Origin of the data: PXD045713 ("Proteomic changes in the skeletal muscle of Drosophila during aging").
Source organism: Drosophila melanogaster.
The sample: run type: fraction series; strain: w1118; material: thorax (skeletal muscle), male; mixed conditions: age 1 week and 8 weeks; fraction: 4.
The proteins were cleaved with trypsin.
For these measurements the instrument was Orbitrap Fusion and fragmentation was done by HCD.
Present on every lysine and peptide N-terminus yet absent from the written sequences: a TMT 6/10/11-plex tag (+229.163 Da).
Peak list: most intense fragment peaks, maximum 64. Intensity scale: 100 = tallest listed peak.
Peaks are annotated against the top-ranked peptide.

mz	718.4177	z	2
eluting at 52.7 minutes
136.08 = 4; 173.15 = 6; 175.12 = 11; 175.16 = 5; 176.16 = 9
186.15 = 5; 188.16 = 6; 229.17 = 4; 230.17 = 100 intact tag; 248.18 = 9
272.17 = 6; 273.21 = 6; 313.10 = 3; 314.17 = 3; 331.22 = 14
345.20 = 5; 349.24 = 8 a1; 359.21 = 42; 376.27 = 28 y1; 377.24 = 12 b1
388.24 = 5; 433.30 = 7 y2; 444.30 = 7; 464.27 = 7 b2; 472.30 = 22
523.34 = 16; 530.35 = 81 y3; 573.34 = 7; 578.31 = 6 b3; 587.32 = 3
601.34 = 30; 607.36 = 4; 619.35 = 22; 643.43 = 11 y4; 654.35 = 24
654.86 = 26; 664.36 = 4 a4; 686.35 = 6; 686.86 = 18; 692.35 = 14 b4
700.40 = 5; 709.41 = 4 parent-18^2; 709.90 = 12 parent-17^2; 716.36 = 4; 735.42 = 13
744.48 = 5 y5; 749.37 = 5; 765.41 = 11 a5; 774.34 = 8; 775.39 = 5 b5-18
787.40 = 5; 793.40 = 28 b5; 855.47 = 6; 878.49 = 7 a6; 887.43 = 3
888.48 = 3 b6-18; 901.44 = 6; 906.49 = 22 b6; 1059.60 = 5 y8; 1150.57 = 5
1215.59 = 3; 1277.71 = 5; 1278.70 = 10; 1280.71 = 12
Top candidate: FSNNTLPGK 99%
Backbone bonds with an ion: 8 of 8 | Source protein: Serine/threonine-protein kinase Wnk (Wnk, M9PGC5) | Protein positions: 143-151 | Taxon: Drosophila melanogaster | Residues whose order the peaks leave open: none